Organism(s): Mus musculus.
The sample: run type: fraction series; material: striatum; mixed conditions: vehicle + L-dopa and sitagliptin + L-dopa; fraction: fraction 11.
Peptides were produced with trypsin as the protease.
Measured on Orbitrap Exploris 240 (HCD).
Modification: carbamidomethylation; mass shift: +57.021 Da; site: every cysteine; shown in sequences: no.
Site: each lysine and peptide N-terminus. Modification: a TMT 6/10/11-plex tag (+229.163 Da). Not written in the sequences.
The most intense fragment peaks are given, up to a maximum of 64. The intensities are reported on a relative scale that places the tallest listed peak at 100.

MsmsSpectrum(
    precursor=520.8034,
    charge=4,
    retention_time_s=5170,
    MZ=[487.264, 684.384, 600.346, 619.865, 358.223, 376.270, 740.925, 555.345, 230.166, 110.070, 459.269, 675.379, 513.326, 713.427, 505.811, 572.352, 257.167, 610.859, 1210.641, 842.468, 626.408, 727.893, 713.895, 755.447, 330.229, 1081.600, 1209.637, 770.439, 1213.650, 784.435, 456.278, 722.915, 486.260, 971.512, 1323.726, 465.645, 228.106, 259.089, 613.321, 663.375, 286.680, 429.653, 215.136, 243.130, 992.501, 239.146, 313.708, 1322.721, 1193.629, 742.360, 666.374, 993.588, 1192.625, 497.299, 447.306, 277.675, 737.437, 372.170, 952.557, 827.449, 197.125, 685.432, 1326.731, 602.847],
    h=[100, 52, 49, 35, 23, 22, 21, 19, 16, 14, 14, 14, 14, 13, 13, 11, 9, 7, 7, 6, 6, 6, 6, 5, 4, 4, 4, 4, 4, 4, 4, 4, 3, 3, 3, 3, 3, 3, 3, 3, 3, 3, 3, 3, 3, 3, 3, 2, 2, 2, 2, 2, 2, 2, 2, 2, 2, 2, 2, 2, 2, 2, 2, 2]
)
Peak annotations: 376.270 (y1); 513.326 (y2); 257.167 (y2(2+)); 626.408 (y3); 313.708 (y3(2+)); 755.447 (y4); 456.278 (y5(2+)); 505.811 (y6(2+)); 555.345 (y7(2+)); 619.865 (y8(2+)); 684.384 (y9(2+)); 740.925 (y10(2+)); 358.223 (b1); 487.264 (b2); 600.346 (b3); 713.427 (b4); 842.468 (b5); 971.512 (b6); 663.375 (b9(2+)); 727.893 (b10(2+)); 784.435 (b11(2+)); 737.437 (y4-H2O); 993.588 (y6-NH3); 497.299 (y6-NH3(2+)); 610.859 (y8-H2O(2+)); 675.379 (y9-H2O(2+)); 330.229 (a1); 459.269 (a2); 572.352 (a3); 685.432 (a4); 215.136 (int(EI-CO)); 243.130 (int(EI)); 259.089 (int(EE)); 372.170 (int(LEE)); 110.070 (imm(H)); 230.166 (intact tag)
Call: QEILEEVVRELHK
Certainty: 99%
Mods: only the fixed ones; Chemical formula: C87[13C]8H160N22[15N]2O27; Intensity explained: 86%; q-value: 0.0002; Measured neutral mass: 2079.184 Da